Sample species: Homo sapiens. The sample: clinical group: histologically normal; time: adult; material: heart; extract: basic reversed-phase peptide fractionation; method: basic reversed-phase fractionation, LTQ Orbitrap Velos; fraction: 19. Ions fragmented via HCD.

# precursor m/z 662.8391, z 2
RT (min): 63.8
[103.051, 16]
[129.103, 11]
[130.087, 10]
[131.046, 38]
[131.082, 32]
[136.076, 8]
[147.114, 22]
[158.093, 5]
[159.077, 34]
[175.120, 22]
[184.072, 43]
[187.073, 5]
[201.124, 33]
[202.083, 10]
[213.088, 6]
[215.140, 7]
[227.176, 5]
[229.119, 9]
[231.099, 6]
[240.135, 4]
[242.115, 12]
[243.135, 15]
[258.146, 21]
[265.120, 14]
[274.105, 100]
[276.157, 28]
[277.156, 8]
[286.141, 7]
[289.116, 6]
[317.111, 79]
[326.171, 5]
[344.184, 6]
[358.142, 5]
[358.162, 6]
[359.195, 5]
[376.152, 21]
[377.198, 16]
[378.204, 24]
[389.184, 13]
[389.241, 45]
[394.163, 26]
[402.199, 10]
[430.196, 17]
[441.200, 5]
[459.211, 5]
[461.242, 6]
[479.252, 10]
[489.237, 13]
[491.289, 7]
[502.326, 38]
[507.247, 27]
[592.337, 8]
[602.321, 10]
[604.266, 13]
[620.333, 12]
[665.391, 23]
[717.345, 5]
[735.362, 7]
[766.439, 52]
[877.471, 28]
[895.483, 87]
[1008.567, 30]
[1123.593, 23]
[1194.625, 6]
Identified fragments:
y1 +K: 147.11
y2 +E: 276.16
y3 +L: 389.24
y4 +L: 502.33
y5 +Y: 665.39
y6 +T: 766.44
y7 +E: 895.48
y8 +I: 1008.57
y9 +D: 1123.59
y10 +A: 1194.63
b1 +(carb)-S: 131.05
b2 +A: 202.08
b3 +D: 317.11
b4 +I: 430.20
y1-18: 129.10
y1-17: 130.09
y2-18: 258.15
y7-18: 877.47
b2-18: 184.07
a1: 103.05
a3: 289.12
a4: 402.20
internal AD-28: 159.08
internal AD: 187.07
internal DI-28: 201.12
internal ET-18: 213.09
internal IE-28: 215.14
internal LL: 227.18
internal DI: 229.12
internal ET: 231.10
internal IE: 243.14
internal TY: 265.12
internal YL: 277.16
internal IET-18: 326.17
internal IET: 344.18
internal DIE: 358.16
internal ETY-18: 376.15
internal TYL: 378.20
internal ETY: 394.16
internal DIET: 459.21
internal TYLL: 491.29
internal IETY: 507.25
Y immonium: 136.08
Assignment: (carb)-SADIETYLLEK
Confidence: 99%
Other possibilities: none in contention
Modifications: carbamylation on the N-terminus
Calculated mass: 1323.6558 Da
Intensity explained: 75%
Measured neutral mass: 1323.664 Da
Stretches of unproven order: none